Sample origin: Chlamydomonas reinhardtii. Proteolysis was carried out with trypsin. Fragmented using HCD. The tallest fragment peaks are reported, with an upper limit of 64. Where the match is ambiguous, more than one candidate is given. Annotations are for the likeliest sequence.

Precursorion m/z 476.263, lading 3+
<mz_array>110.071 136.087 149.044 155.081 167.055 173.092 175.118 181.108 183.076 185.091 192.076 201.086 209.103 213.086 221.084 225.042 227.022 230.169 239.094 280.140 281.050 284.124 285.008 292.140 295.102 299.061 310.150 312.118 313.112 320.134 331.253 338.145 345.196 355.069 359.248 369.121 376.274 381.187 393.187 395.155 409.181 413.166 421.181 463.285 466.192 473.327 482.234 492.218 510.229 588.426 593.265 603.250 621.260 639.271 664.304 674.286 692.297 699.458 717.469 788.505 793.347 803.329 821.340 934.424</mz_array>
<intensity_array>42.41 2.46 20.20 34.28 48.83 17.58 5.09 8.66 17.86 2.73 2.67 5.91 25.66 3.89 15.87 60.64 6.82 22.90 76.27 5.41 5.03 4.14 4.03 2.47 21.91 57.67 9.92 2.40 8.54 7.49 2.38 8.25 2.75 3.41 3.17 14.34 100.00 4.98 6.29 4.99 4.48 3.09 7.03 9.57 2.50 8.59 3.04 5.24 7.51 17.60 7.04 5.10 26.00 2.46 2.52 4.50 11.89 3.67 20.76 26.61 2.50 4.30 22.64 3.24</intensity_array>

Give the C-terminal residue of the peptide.
Lysine, symbol K.

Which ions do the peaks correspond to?
376.274 (y1 +K(tmt)), 588.426 (y3 +LV), 717.469 (y4 +E), 788.505 (y5 +A), 463.285 (y6²⁺ +H), 201.086 (b2 +EA), 639.271 (b6), 359.248 (y1-NH3), 699.458 (y4-H2O), 183.076 (b2-H2O), 312.118 (b3-H2O), 413.166 (b4-H2O), 621.260 (b6-H2O), 692.297 (b7-H2O), 821.340 (b8-H2O), 934.424 (b9-H2O), 173.092 (a2), 280.140 (int(AHA)), 292.140 (int(TAH-H2O)), 310.150 (int(TAH)), 320.134 (int(HAE-H2O)), 338.145 (int(HAE)), 381.187 (int(TAHA)), 409.181 (int(AHAE)), 110.071 (imm H), 230.169 (tag ion)

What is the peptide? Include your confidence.
EAETAHAELVK(tmt) (high, 99%)